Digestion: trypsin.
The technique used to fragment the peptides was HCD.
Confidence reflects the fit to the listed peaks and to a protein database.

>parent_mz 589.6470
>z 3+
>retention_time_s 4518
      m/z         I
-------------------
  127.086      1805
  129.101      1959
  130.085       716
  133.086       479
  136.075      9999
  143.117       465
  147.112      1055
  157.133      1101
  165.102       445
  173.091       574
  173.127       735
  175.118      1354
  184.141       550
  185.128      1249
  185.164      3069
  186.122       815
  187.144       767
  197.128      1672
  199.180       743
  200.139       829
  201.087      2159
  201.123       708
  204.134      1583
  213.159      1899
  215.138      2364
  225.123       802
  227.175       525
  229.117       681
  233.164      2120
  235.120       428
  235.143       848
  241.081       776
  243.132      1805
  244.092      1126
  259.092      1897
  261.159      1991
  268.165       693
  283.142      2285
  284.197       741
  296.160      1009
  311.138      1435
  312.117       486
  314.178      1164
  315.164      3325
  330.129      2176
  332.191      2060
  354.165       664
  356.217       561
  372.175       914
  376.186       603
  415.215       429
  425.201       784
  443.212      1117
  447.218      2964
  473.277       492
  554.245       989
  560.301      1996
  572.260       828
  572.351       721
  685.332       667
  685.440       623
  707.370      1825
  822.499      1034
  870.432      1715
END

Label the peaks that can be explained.
147.112 → y1 +K
204.134 → y2 +G
332.191 → y3 +Q
447.218 → y4 +D
560.301 → y5 +I
707.370 → y6 +F
870.432 → y7 +Y
243.132 → b2 +EL
443.212 → b4 +AE
685.332 → b6 +EL
129.101 → y1-H2O
130.085 → y1-NH3
186.122 → y2-H2O
315.164 → y3-NH3
225.123 → b2-H2O
296.160 → b3-H2O
425.201 → b4-H2O
554.245 → b5-H2O
215.138 → a2
415.215 → a4
157.133 → internal-LA-CO
173.091 → internal-AE-CO
185.128 → internal-LA
185.164 → internal-LV-CO
199.180 → internal-LL-CO
201.087 → internal-AE
201.123 → internal-ID-CO
213.159 → internal-LV
227.175 → internal-LL
229.117 → internal-ID
233.164 → internal-FI-CO
241.081 → internal-EE-H2O
244.092 → internal-DQ
259.092 → internal-EE
261.159 → internal-FI
283.142 → internal-YF-CO
311.138 → internal-YF
312.117 → internal-AEE-H2O
330.129 → internal-AEE
354.165 → internal-EEL-H2O
356.217 → internal-ELL
372.175 → internal-EEL
376.186 → internal-FID
136.075 → imm(Y)

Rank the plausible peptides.
ELAEELLVYFIDQGK (99%)

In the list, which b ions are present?
b2, b4 and b6.

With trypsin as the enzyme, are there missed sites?
It has none.